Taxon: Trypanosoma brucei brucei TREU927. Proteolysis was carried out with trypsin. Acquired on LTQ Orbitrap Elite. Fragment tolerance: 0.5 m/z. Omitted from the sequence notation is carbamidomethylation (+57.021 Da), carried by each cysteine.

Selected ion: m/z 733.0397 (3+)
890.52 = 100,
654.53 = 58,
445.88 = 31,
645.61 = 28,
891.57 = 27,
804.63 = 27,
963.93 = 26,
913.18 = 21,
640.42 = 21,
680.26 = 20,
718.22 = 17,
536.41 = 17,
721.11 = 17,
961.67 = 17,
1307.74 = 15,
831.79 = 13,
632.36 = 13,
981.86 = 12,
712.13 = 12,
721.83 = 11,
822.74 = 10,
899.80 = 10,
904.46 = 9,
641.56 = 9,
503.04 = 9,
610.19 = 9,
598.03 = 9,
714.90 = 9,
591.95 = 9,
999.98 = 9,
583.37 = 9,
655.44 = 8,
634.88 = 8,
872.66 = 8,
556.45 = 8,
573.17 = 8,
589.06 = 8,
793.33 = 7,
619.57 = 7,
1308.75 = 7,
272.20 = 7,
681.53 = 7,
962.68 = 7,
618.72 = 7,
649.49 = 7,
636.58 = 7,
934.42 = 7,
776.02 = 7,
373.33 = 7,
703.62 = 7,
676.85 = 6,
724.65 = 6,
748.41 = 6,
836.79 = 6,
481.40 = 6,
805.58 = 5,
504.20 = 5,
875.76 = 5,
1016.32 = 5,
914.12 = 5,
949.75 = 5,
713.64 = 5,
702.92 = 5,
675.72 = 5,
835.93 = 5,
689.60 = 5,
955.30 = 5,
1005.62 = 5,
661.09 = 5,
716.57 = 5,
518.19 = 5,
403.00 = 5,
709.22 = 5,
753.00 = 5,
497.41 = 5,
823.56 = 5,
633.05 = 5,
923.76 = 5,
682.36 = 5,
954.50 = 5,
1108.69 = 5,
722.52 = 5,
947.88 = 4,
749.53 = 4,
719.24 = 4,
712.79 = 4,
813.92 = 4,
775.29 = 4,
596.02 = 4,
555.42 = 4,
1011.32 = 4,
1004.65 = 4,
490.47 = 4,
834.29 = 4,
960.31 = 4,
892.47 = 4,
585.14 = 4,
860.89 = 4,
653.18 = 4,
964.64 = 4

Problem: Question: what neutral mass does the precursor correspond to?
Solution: 2196.097 Da; that is (m/z − 1.00728) times 3.

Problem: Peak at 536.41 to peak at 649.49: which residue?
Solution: Measured gap 113.08 versus residue mass 113.08: a match to leucine or isoleucine (L/I).

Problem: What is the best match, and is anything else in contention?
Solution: {"SRIDLYSWSQAPGSIYTPR": "99%"}

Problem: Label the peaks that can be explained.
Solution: y2 +PR = 272.20 | y3 +T = 373.33 | y4 +Y = 536.41 | y5 +I = 649.49 | y8 +PGS = 890.52 | y8++ = 445.88 | y9 +A = 961.67 | y9++ = 481.40 | y11++ +SQ = 589.06 | b6 = 748.41 | b9 +SWS = 1108.69 | b11 +QA = 1307.74 | b11++ = 654.53 | b15++ = 831.79 | b16++ +Y = 913.18 | b17++ +T = 963.93 | y5-NH3 = 632.36 | b11-H2O++ = 645.61 | b15-H2O++ = 822.74 | y8 13C = 891.57 | y9 13C = 962.68 | b11 13C = 1308.75

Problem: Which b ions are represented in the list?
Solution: b6, b9, b11, b15, b16 and b17.